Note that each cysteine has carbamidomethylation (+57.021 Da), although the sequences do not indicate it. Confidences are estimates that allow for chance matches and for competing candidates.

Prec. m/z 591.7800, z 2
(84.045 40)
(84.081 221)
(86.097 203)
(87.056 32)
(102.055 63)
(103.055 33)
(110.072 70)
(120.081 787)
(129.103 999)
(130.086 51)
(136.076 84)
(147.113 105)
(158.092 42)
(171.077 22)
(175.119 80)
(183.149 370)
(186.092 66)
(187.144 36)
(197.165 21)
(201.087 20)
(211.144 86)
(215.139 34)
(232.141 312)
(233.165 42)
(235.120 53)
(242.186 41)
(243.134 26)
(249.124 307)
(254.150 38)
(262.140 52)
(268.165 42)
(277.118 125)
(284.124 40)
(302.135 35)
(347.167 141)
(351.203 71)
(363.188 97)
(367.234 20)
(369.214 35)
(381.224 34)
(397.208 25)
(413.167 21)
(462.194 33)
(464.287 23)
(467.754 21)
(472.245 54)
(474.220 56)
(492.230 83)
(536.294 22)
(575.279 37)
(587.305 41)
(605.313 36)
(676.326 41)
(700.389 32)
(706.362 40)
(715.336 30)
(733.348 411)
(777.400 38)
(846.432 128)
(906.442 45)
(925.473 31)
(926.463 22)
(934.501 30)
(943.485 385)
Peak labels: 147.11 y1 +K | 262.14 y2 +D | 363.19 y3 +T | 492.23 y4 +E | 605.31 y5 +I | 706.36 y6 +T | 777.40 y7 +A | 906.44 y8 +E | 277.12 b2 +FE | 129.10 y1-18 | 130.09 y1-17 | 474.22 y4-18 | 587.31 y5-18 | 249.12 a2 | 284.12 internal EAT-18 | 302.14 internal EAT | 84.05 E-18 immonium | 84.08 K-17 immonium | 86.10 L/I immonium | 102.06 E immonium | 120.08 F immonium
Best match: FEEATIETDK
Confidence in the match: high
Lower-ranked matches: none
Mods: none | Theoretical neutral mass: 1181.5452 Da | Mass error: +0.2 ppm | Bonds covered: 8 of 9

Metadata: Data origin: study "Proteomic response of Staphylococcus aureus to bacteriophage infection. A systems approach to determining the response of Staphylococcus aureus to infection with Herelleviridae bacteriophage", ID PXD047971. Taxon: Staphylococcus aureus. Experimental condition: strain: SA191REV (sequence type 239); material: cells; medium: LB. Protein cleavage by trypsin. Analysis was carried out on Q Exactive HF.